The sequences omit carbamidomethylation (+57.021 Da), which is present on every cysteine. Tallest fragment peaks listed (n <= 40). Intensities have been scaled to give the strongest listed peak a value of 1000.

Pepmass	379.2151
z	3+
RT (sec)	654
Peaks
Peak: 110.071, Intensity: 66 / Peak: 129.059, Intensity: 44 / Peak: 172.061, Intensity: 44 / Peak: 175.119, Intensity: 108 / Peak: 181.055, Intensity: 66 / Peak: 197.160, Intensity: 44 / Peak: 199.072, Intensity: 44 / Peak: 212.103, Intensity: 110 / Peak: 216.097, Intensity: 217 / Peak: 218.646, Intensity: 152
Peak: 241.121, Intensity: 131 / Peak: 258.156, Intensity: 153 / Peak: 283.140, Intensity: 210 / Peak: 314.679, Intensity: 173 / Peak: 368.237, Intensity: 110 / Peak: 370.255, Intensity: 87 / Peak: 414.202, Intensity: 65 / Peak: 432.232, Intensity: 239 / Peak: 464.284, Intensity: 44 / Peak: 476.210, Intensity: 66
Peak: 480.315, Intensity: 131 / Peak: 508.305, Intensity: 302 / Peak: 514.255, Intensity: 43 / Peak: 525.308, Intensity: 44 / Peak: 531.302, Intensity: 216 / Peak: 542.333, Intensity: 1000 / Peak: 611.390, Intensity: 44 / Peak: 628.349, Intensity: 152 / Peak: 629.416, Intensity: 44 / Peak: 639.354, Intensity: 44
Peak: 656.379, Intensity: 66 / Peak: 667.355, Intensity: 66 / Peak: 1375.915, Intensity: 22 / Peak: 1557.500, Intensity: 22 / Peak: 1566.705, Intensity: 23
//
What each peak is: 175.12 is y1 +R, 432.23 is y3 +QE, 531.30 is y4 +V, 628.35 is y5 +P, 314.68 is y5^2+, 258.16 is b2 +TR, 508.31 is b4 +IH, 414.20 is y3-H2O, 514.26 is y4-NH3, 241.12 is b2-NH3, 480.32 is a4, 110.07 is imm(H)
Suggested sequence: TRIHPVQER
Assignment confidence: very likely
Chemical formula: C48H82N18O14
Error: -2.0 ppm
Intensity explained: 40%
Bonds covered: 5 of 8
Observed mass: 1134.623 Da
Order not fixed by the main ion series: T1-R2, I3-H4, Q7-E8

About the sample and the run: Proteins were subjected to digestion with trypsin.